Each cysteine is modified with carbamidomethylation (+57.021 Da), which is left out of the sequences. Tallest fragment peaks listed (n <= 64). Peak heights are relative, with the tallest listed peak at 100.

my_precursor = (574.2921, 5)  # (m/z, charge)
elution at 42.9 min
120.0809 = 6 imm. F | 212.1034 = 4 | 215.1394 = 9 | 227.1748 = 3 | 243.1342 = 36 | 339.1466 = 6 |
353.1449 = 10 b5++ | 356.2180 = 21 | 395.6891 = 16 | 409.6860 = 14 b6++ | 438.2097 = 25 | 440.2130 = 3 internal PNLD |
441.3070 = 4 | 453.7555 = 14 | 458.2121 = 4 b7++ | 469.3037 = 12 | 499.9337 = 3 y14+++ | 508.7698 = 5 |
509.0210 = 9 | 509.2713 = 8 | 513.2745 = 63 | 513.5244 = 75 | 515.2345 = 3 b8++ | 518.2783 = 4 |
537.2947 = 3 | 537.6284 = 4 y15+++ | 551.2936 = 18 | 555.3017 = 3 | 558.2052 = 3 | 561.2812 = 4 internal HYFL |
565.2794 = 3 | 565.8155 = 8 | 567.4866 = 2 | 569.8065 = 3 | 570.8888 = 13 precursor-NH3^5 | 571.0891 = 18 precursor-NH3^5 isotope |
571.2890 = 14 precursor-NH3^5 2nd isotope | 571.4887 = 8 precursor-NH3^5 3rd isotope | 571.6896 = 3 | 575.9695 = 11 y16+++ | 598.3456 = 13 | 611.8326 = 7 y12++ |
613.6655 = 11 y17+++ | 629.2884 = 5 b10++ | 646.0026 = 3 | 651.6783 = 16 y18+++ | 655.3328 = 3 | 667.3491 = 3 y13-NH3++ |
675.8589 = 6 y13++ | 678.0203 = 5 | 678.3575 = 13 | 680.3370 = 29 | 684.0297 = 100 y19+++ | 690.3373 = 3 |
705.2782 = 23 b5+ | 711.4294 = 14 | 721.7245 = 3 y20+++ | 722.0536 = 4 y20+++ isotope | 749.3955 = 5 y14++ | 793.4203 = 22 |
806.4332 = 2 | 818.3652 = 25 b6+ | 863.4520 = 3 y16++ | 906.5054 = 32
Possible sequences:
* CPHYFLPNLDLFQGKPHSALENAAK | highly likely, 90%
Modified residues: only the fixed ones; Elemental formula: C131H195N35O36S; Calculated monoisotopic mass: 2866.4225 Da; Share of listed intensity explained: 39%; Order not shown by the fragments: C1-F5, G14-K25

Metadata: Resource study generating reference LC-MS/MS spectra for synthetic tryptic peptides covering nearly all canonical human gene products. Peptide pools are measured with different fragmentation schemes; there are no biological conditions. The sample: run type: standard. The fragments were produced by HCD. The sample consists of synthetic peptides.